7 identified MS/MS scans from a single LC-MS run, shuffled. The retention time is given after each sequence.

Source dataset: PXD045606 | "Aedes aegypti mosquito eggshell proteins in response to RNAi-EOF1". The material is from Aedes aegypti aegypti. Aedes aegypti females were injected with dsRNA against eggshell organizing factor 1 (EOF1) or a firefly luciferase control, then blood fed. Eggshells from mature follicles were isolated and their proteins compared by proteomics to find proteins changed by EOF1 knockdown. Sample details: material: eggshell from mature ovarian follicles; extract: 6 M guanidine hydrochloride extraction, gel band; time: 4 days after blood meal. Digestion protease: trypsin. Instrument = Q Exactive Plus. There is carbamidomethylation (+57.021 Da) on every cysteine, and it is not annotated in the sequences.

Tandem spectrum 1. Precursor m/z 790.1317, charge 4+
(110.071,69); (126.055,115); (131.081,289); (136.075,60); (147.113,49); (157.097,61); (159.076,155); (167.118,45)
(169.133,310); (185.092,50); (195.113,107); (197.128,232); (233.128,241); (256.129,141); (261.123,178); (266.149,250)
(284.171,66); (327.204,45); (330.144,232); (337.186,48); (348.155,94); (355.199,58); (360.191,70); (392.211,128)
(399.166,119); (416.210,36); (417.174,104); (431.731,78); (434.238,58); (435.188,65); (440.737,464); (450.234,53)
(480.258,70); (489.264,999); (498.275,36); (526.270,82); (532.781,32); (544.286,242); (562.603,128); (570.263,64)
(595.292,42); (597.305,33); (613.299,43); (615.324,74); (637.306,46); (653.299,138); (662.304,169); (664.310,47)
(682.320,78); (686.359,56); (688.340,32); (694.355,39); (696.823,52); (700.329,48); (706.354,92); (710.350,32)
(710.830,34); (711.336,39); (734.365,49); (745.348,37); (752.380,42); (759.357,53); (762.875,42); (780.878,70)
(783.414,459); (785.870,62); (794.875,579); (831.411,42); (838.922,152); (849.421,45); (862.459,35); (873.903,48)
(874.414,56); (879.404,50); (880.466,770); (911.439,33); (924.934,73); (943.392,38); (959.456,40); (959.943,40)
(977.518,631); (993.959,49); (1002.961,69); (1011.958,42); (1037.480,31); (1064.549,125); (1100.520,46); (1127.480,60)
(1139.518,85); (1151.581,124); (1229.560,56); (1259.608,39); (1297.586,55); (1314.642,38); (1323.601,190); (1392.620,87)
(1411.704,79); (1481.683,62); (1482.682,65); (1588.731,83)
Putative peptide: SAPVYESM[Oxidation]RPYPSPPAPYSSPPPAAPYHK (confidence 99%)
Peak annotations:
  489.264 y9^2
  880.466 y8
  977.518 y9
  440.737 y8^2
  783.414 y7
  169.133 internal PV-28
  131.081 a2
  266.149 internal PPA
  544.286 y4
  233.128 internal PY-28
  197.128 internal PV
  330.144 internal YPS-18
  261.123 internal PY
  159.076 b2
  838.922 y16^2
  256.129 b3
  392.211 y7^2
  1064.549 y10
  1151.581 y11
  195.113 internal PP
  348.155 internal YPS
  706.354 y13^2
  1139.518 b21^2
  1411.704 y13
  615.324 y5
  360.191 internal PVY
  110.071 immonium H
  284.171 y2
  1482.682 b13 iso1
  435.188 internal PYSS
  785.870 prec-17^4
  1481.683 b13
  157.097 internal PS-28
  136.075 immonium Y
  434.238 internal PPPAA
  355.199 b4
  686.359 y6
  1297.586 b11
  450.234 internal PSPPA
  185.092 internal PS
  147.113 y1
  337.186 b4-18
  873.903 b16^2
  637.306 internal PAAPYH
  167.118 internal PP-28
  327.204 a4
  613.299 internal PPAPYS
  1314.642 y12
  597.305 internal PPAAPY
  532.781 y10^2
  1037.480 b9
RT (min): 90.2

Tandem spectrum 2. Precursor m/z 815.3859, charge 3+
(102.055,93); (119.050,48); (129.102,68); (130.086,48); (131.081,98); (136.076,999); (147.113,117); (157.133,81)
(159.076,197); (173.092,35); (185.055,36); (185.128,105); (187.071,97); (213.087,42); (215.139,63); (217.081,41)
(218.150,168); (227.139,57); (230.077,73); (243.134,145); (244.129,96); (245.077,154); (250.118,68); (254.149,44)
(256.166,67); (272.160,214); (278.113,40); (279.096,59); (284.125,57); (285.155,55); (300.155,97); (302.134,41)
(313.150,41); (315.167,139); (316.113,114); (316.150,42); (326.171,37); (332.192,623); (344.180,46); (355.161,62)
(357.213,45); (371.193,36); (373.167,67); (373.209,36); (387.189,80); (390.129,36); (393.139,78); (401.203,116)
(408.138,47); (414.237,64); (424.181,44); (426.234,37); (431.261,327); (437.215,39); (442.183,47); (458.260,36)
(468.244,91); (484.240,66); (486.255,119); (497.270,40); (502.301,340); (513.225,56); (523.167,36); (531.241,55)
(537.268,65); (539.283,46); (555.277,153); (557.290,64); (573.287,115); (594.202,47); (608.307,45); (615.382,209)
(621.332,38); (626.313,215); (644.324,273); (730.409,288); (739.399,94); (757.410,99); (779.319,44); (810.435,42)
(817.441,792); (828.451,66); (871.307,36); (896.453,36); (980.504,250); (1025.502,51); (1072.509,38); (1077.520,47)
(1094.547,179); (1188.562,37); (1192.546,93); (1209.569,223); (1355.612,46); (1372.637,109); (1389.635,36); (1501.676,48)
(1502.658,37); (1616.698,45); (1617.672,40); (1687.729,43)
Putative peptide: SAIETAALADEYDNYSDLAVNAK (confidence 99%)
Peak annotations:
  136.076 immonium Y
  817.441 y8
  332.192 y3
  502.301 y5
  431.261 y4
  730.409 y7
  644.324 b7
  980.504 y9
  1209.569 y11
  626.313 b7-18
  272.160 b3
  615.382 y6
  159.076 b2
  1094.547 y10
  218.150 y2
  245.077 internal DE
  555.277 b6-18
  243.134 internal IE
  315.167 y3-17
  147.113 y1
  401.203 b4
  573.287 b6
  316.113 internal ADE
  1372.637 y12
  185.128 internal AI
  757.410 b8
  131.081 a2
  300.155 internal LAD
  187.071 internal AD
  244.129 internal TAA
  739.399 b8-18
  102.055 immonium E
  1192.546 y11-17
  157.133 internal AI-28
  387.189 internal SDLA
  393.139 internal YDN
  230.077 internal DN
  250.118 internal NY-28
  129.102 y1-18
  256.166 internal AAL
  484.240 b5-18
  828.451 b9
  414.237 y4-17
  215.139 internal IE-28
  279.096 internal YD
  284.125 internal ETA-18
  285.155 internal AVN
  130.086 y1-17
  1501.676 y13
  1077.520 y10-17
  408.138 internal DEY
  1355.612 y12-17
  344.180 internal IET
  357.213 internal TAAL
  1616.698 y14
  254.149 b3-18
  1687.729 y15
  810.435 b9-18
  316.150 internal SDL
  302.134 internal ETA
  217.081 internal DE-28
  278.113 internal NY
  1072.509 b11
  326.171 internal IET-18
  523.167 internal DEYD
  373.209 a4
  390.129 internal DEY-18
  371.193 internal ALAD
  173.092 internal TA
RT (min): 137.1

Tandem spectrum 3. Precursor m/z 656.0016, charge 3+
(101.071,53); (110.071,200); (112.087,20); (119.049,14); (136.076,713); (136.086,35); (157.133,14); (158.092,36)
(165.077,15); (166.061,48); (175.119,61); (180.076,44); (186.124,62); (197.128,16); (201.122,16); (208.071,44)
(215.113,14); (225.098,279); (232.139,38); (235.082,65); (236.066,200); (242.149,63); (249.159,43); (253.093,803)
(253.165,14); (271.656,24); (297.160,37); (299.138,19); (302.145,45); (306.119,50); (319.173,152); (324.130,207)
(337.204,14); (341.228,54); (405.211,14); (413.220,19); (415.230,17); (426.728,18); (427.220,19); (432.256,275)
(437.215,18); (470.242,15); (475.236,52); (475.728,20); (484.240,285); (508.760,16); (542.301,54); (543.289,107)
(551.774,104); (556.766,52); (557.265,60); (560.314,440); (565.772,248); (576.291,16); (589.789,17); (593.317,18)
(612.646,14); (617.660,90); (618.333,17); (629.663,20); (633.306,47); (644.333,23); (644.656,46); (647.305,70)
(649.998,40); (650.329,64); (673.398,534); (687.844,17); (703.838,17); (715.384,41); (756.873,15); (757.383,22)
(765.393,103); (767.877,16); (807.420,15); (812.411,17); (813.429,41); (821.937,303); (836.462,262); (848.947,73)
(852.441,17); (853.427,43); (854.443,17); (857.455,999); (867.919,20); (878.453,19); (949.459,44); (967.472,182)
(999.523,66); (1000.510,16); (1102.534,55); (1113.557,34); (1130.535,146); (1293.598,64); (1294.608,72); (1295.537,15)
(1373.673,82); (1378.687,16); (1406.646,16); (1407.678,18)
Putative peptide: DHAIRPYNYYLQLSGR (confidence 99%)
Peak annotations:
  857.455 y14^2
  253.093 b2
  136.076 immonium Y
  673.398 y6
  560.314 y5
  821.937 y13^2
  484.240 b8^2
  225.098 a2
  432.256 y4
  836.462 y7
  565.772 b9^2
  324.130 b3
  110.071 immonium H
  967.472 b8
  319.173 y3
  1130.535 b9
  543.289 y5-17
  765.393 y12^2
  617.660 y15^3
  1373.673 y11
  848.947 y14-17^2
  1294.608 b10 iso1
  647.305 b10^2
  999.523 y8
  235.082 b2-18
  1293.598 b10
  650.329 prec-17^3
  242.149 internal LQ
  175.119 y1
  557.265 b9-17^2
  1102.534 a9
  542.301 y5-18
  341.228 internal AIR
  101.071 immonium Q
  556.766 b9-18^2
  475.236 b8-18^2
  306.119 b3-18
  302.145 y3-17
  949.459 b8-18
  853.427 b7
  813.429 y13-17^2
  649.998 prec-18^3
  232.139 y2
  297.160 b5^2
  158.092 y1-17
  1113.557 y9
  271.656 y5-18^2
  112.087 immonium R-17
  475.728 b8-17^2
  867.919 b14^2
  427.220 b7^2
  593.317 b5
  437.215 b4
  703.838 b11^2
  415.230 y4-17
  201.122 internal LS
  576.291 b5-17
  767.877 b12^2
  756.873 y12-17^2
  337.204 y6^2
  405.211 internal YLQ
  215.113 y2-17
RT (min): 99.5

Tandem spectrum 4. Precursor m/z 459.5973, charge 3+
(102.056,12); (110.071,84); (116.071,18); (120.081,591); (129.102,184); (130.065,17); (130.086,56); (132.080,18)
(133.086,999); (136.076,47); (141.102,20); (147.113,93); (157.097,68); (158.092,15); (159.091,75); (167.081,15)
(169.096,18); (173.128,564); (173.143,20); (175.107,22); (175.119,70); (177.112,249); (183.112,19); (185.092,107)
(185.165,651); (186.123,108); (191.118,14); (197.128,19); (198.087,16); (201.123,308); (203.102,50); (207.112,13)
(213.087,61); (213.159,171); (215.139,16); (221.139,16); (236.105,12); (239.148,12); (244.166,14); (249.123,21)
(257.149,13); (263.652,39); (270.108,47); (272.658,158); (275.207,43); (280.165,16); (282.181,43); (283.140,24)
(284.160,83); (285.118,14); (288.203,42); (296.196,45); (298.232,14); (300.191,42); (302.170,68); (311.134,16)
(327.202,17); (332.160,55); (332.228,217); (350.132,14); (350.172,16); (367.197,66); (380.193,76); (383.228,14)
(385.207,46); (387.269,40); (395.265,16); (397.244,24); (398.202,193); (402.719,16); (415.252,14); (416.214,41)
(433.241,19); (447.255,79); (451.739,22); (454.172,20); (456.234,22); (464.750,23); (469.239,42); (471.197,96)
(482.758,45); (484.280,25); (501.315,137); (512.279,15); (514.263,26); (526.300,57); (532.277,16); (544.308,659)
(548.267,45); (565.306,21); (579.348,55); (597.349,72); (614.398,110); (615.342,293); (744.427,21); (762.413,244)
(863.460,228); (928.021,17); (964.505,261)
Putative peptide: VLSLTTFAPDGKK (confidence 99%)
Peak annotations:
  544.308 y5
  185.165 a2
  120.081 immonium F
  173.128 internal LS-28
  201.123 internal LS
  615.342 y6
  964.505 y9
  762.413 y7
  863.460 y8
  332.228 y3
  398.202 internal PDGK
  129.102 y1-18
  213.159 b2
  272.658 y5^2
  186.123 internal GK
  185.092 internal PD-28
  147.113 y1
  284.160 internal SLT-18
  447.255 y4
  302.170 internal SLT
  213.087 internal PD
  526.300 y5-18
  130.086 y1-17
  332.160 internal TTF-18
  203.102 internal TT
  270.108 internal PDG
  482.758 y9^2
  282.181 b3-18
  275.207 y2
  300.191 b3
  263.652 y5-18^2
  175.107 internal TT-28
  744.427 b7-18
  249.123 internal TF
  141.102 internal AP-28
  183.112 internal LS-18
  197.128 internal LT-18
  169.096 internal AP
  350.172 internal TTF
  395.265 b4-18
  215.139 internal LT
  415.252 internal LSLT
RT (min): 87.1

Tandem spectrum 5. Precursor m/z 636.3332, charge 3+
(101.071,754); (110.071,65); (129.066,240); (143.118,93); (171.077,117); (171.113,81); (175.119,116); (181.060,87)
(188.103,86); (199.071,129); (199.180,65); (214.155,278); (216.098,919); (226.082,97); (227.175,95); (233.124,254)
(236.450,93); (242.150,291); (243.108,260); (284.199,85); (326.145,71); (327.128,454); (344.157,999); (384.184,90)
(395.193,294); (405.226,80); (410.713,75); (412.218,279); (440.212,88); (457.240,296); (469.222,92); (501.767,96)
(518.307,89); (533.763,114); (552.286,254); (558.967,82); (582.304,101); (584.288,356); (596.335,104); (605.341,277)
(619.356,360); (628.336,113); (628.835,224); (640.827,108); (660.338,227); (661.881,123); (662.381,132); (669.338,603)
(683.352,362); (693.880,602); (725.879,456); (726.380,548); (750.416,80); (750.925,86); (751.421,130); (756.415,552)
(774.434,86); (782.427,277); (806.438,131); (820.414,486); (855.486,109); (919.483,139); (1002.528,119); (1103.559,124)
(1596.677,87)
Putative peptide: TNQLLGLTM[Oxidation]VHTLFM[Oxidation]R (confidence 99%)
Peak annotations:
  344.157 b3
  216.098 b2
  101.071 immonium Q
  669.338 y11^2
  693.880 y12-64^2
  756.415 y6-64
  726.380 y12^2 iso1
  820.414 y6
  725.879 y12^2
  327.128 b3-17
  683.352 y5
  619.356 y5-64
  584.288 y9^2
  457.240 b4
  242.150 internal QL
  214.155 internal QL-28
  782.427 y13^2
  243.108 internal NQ
  552.286 y9-64^2
  660.338 y11-18^2
  919.483 y7
  199.071 b2-17
  175.119 y1
  533.763 y8^2
  855.486 y7-64
  640.827 y10^2
  582.304 y4
  501.767 y8-64^2
  227.175 internal LL
  143.118 internal LG-28
  469.222 y3
  518.307 y4-64
  440.212 b4-17
  188.103 a2
  284.199 internal LLG
  171.113 internal LG
  405.226 y3-64
  410.713 y6^2
  326.145 b3-18
  199.180 internal LL-28
  110.071 immonium H
RT (min): 130.7

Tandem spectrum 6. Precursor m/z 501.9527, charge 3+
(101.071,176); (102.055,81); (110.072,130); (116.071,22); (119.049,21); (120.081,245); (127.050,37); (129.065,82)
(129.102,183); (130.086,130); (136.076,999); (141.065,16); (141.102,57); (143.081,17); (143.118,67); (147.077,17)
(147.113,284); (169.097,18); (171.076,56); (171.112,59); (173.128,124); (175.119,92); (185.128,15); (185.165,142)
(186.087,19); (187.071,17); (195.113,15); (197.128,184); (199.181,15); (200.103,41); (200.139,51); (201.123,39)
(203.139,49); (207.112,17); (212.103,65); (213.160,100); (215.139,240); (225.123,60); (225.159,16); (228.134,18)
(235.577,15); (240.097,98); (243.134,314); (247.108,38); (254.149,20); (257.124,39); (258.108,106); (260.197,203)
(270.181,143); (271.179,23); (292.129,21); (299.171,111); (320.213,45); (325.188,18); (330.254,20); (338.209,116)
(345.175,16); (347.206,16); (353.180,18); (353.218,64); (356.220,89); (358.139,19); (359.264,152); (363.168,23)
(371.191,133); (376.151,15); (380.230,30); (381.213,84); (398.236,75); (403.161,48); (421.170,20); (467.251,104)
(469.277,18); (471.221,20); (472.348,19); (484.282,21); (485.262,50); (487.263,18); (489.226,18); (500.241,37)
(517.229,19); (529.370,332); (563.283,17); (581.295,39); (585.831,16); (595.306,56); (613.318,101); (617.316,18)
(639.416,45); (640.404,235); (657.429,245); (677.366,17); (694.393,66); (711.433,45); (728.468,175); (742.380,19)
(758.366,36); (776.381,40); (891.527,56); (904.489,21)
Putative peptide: ELLEQYAQGIVIK (confidence 99%)
Peak annotations:
  136.076 immonium Y
  529.370 y5
  243.134 b2
  147.113 y1
  657.429 y6
  215.139 a2
  640.404 y6-17
  260.197 y2
  129.102 y1-18
  101.071 immonium Q
  728.468 y7
  359.264 y3
  270.181 internal GIV
  185.165 internal IV-28
  371.191 internal LEQ
  130.086 y1-17
  338.209 b3-18
  299.171 internal QGI
  258.108 internal EQ
  467.251 b4-18
  613.318 b5
  213.160 internal IV
  240.097 internal EQ-18
  356.220 b3
  102.055 a1
  398.236 internal QGIV
  143.118 internal GI-28
  225.123 b2-18
  171.112 internal GI
  891.527 y8
  595.306 b5-18
  485.262 b4
  403.161 internal EQY-18
  711.433 y7-17
  200.103 internal AQ
  776.381 b6
  257.124 internal AQG
  758.366 b6-18
  363.168 internal QYA
  292.129 internal QY
  421.170 internal EQY
  472.348 y4
  186.087 internal QG
  353.180 internal LEQ-18
RT (min): 136.1

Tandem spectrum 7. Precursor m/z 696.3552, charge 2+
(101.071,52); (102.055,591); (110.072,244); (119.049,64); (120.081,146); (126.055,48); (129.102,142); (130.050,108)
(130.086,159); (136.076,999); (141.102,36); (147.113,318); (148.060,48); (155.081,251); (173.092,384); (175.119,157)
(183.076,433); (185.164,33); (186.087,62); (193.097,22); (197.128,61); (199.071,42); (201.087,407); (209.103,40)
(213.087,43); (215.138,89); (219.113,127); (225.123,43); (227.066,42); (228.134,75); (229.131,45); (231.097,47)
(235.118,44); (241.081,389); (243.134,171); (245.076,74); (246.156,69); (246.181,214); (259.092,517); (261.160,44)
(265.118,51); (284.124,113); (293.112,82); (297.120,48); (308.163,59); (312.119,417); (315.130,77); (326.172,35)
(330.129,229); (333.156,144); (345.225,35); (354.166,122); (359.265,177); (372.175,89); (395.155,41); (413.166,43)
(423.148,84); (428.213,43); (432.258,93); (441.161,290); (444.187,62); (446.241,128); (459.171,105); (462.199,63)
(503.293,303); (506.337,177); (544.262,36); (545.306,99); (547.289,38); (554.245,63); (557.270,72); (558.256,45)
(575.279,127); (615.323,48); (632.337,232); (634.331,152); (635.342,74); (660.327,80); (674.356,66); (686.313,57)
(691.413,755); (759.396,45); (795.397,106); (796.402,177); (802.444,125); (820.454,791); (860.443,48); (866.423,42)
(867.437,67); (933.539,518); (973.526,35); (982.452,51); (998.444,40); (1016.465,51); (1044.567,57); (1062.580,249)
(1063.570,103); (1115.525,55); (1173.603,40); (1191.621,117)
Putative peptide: EAEELEGQFLVK (confidence 99%)
Peak annotations:
  820.454 y7
  691.413 y6
  102.055 a1
  933.539 y8
  259.092 internal EE
  183.076 b2-18
  312.119 b3-18
  201.087 b2
  241.081 internal EE-18
  173.092 a2
  147.113 y1
  441.161 b4-18
  1062.580 y9
  330.129 b3
  246.181 y2
  506.337 y4
  359.265 y3
  243.134 internal EL
  130.086 y1-17
  120.081 immonium F
  333.156 internal GQF
  129.102 y1-18
  446.241 internal GQFL
  802.444 y7-18
  354.166 internal EEL-18
  1191.621 y10
  459.171 b4
  372.175 internal EEL
  215.138 internal EL-28
  315.130 internal EGQ
  554.245 b5-18
  462.199 internal EGQF
  186.087 internal GQ
  1044.567 y9-18
  101.071 immonium Q
  297.120 internal EGQ-18
  231.097 internal EE-28
  261.160 internal FL
  225.123 internal EL-18
  428.213 internal LEGQ
  1173.603 y10-18
RT (min): 101.2